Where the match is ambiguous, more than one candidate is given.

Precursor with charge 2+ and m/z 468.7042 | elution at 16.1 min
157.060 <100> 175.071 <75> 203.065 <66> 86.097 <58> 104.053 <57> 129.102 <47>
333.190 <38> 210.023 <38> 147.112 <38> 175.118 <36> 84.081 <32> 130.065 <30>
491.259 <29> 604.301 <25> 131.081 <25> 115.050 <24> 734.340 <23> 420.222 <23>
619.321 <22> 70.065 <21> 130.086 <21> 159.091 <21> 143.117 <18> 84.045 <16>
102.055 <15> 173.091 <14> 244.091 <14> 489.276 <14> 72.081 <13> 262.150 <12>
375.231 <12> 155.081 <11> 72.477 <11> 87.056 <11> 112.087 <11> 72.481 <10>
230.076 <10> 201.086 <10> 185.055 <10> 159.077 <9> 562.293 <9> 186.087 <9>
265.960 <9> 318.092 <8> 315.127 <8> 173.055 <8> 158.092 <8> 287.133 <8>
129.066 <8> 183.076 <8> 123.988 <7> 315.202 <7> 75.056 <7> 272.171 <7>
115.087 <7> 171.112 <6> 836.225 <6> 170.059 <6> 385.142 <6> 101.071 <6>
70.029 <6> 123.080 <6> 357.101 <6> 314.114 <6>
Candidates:
- SDDGAASWK (near certain, 99%)
Chemical formula: C39H57N11O16
Error: -4.9 ppm
Bond coverage: 7 of 8
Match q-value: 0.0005
Source protein: BNR repeat protein (NITMOv2_0429, A0A0K2G7F3)
Protein's organism: Nitrospira moscoviensis
Observed mass: 935.394 Da
Peak labels: 84.081 Imm-K-NH3, 129.102 y1-H2O, 130.086 y1-NH3, 147.112 y1, 159.091 Imm-W, 175.071 a2, 185.055 b2-H2O, 203.065 b2, 244.091 internal-DGA, 287.133 internal-GAAS, 315.127 internal-DGAA, 318.092 b3, 333.190 y2, 357.101 b4-H2O, 420.222 y3, 491.259 y4, 562.293 y5, 619.321 y6, 734.340 y7

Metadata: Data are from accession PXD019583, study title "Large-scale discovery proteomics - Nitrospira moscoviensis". Material from Nitrospira moscoviensis was analysed. The sample: run type: fraction series; strain: M-1; genome: NZ_CP011801.1; material: cells; medium: NOB mineral salts medium with nitrite; setting: membrane bioreactor, steady state; extract: soluble protein fraction, high pH reversed-phase fractionated; fraction: high pH fraction 1. Proteins were digested with trypsin. These spectra were measured on Q Exactive.